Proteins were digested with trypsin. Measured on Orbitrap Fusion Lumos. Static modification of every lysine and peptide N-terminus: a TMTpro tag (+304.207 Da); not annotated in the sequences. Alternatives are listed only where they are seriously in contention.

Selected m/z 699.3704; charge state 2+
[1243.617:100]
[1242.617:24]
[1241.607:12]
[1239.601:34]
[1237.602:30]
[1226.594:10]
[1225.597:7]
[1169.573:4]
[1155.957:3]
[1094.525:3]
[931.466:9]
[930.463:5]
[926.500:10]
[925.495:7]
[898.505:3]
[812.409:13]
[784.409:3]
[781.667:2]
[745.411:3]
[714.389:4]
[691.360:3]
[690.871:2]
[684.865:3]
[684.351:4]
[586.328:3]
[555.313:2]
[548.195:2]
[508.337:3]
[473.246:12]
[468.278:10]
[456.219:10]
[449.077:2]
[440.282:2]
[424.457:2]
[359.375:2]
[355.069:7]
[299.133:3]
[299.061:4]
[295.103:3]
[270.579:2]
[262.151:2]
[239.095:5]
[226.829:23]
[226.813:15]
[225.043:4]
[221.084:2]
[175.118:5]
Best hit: YSEQIPNSR
Est. probability: 99%
Formula: C54[13C]7H97N15[15N]2O20
Monoisotopic mass: 1396.7271 Da
Error: -0.6 ppm
Measured neutral mass: 1396.726 Da
Matched peaks:
175.118 y(1)
262.151 y(2)
440.282 a(1)
456.219 y(4)-NH3
468.278 b(1)
473.246 y(4)
555.313 b(2)
586.328 y(5)
684.351 b(3)
714.389 y(6)
812.409 b(4)
925.495 b(5)
930.463 y(8)